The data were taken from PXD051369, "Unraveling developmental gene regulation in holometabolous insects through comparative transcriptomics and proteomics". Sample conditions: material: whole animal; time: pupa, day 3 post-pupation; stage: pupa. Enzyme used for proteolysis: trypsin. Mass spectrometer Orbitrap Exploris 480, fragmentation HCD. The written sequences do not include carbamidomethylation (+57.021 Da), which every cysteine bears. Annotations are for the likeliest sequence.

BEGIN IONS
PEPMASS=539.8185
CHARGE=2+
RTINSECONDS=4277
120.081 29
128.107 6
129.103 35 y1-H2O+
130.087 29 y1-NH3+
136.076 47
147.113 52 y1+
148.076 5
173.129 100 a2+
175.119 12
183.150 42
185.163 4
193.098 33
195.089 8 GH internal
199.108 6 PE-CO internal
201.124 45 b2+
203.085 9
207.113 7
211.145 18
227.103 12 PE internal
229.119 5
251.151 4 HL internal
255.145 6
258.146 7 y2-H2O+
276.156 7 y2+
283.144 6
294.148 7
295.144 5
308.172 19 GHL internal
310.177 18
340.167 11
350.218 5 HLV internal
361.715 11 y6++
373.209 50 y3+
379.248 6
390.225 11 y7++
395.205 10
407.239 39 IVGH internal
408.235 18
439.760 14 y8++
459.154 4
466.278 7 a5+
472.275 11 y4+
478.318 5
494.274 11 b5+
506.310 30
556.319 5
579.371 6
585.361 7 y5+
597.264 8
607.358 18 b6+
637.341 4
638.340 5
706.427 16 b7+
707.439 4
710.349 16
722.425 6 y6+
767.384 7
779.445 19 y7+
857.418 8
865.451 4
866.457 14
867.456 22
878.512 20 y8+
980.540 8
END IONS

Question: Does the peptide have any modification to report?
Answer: Nope.

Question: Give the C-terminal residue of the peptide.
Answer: Lysine, symbol K.

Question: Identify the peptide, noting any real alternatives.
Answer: SIVGHLVPEK
Estimated confidence: very strong

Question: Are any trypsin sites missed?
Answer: It has none.

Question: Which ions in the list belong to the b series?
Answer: b2, b5, b6 and b7.

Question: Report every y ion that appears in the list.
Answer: y1, y2, y3, y4, y5, y6, y7 and y8.

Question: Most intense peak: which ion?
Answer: Peak m/z 173.129 -> a2+: the first 2 residues (SI), charge 1+, minus CO.